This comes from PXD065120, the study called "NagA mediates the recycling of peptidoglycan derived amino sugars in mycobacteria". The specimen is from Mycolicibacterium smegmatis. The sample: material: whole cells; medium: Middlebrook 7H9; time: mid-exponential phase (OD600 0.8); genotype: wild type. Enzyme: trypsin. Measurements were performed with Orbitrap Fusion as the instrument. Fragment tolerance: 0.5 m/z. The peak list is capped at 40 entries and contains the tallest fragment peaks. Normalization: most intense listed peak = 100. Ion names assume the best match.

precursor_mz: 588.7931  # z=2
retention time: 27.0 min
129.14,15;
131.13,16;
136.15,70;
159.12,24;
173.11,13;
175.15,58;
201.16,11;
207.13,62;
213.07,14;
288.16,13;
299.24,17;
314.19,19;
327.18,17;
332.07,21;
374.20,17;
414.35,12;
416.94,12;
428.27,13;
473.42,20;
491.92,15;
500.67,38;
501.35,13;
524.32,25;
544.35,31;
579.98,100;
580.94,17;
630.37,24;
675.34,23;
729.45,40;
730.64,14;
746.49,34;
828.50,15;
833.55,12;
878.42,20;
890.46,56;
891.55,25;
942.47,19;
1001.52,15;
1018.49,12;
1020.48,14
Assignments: {"y1": 175.15, "y2": 288.16, "y4": 544.35, "y5": 675.34, "y6": 746.49, "y6^2": 374.20, "y7": 833.55, "y8": 890.46, "y9": 1018.49, "b2": 159.12, "y6-17": 729.45, "y9-17": 1001.52, "b4-17": 327.18, "a2": 131.13, "prec-18^2": 579.98, "y6-17+i": 730.64, "y8+i": 891.55}
Proposed sequence: SAQGSAMQQLR
Reliability: 99%
Runners-up: none close
Mods: none; Formula: C46H81N17O17S; Precursor mass error: -0.0 ppm; Matched intensity: 50%; Cleavages seen: 8 of 10; Order not fixed by the main ion series: S1-A2